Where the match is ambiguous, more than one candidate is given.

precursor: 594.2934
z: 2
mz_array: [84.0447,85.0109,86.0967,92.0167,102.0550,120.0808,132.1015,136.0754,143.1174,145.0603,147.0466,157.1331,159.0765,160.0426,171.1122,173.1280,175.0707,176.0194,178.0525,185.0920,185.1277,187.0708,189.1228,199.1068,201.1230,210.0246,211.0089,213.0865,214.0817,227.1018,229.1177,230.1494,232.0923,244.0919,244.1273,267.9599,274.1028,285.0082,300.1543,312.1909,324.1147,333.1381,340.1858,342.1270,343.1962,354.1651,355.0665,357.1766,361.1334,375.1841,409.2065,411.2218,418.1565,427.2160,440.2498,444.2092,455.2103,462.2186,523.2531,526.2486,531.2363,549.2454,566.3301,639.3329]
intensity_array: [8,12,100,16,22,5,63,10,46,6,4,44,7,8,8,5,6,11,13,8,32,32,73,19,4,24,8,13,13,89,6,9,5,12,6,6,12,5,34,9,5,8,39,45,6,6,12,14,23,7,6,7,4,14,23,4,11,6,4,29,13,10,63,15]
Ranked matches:
- ALDPEISSGEGL (confidence 0.99)
Modified residues: none
Elemental formula: C50H82N12O21
Calculated monoisotopic mass: 1186.5717 Da
Precursor mass error: +0.4 ppm
Cleavages seen: 8 of 11
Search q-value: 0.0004
Protein: Desmocollin-1 (DSC1, Q08554)
Peptide ends: one end was not made by the enzyme
Marked peaks:
| m/z | ion |
|---|---|
| 84.0447 | Imm-E-18 |
| 86.0967 | Imm-L/I |
| 102.0550 | Imm-E |
| 132.1015 | y1 |
| 157.1331 | a2 |
| 171.1122 | y2-18 |
| 185.1277 | b2 |
| 189.1228 | y2 |
| 214.0817 | internal-SSG-18 |
| 232.0923 | internal-SSG |
| 244.0919 | internal-GEG |
| 274.1028 | internal-SGE |
| 300.1543 | b3 |
| 340.1858 | internal-PEI |
| 342.1270 | internal-DPE |
| 357.1766 | y4-18 |
| 361.1334 | internal-SSGE |
| 375.1841 | y4 |
| 427.2160 | internal-PEIS |
| 444.2092 | y5-18 |
| 455.2103 | internal-LDPE |
| 462.2186 | y5 |
| 526.2486 | b5 |
| 531.2363 | y6-18 |
| 549.2454 | y6 |
| 639.3329 | b6 |

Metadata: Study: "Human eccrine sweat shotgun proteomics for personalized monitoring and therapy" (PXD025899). The sample derives from Homo sapiens. Conditions of this sample: material: eccrine sweat; clinical group: healthy. Protease used: trypsin. Acquisition instrument: Q Exactive Plus. The software merged each recognised isotope cluster into one peak at charge 1.